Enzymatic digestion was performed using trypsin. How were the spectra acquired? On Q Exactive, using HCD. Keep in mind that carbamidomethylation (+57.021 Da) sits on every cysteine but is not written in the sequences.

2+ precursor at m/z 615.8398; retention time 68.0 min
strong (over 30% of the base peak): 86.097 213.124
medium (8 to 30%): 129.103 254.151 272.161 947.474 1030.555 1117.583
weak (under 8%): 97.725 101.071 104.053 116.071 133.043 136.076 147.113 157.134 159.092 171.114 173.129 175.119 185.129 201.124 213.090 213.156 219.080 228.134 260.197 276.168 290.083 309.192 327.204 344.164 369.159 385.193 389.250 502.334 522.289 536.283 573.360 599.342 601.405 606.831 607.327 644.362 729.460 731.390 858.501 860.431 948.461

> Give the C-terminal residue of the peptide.
Arginine, symbol R.

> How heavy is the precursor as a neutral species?
1229.665 Da [(m/z − 1.00728) × 2].

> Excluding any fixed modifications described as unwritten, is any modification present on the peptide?
No, none to report.

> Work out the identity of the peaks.
86.097 imm. L/I, 101.071 imm. Q, 173.129 a2, 175.119 y1, 201.124 b2, 276.168 y2, 389.250 y3, 502.334 y4, 601.405 y5, 606.831 precursor-H2O(2+), 607.327 precursor-NH3(2+), 729.460 y6, 858.501 y7, 1030.555 y9, 1117.583 y10

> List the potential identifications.
LSGDEQVLITR, high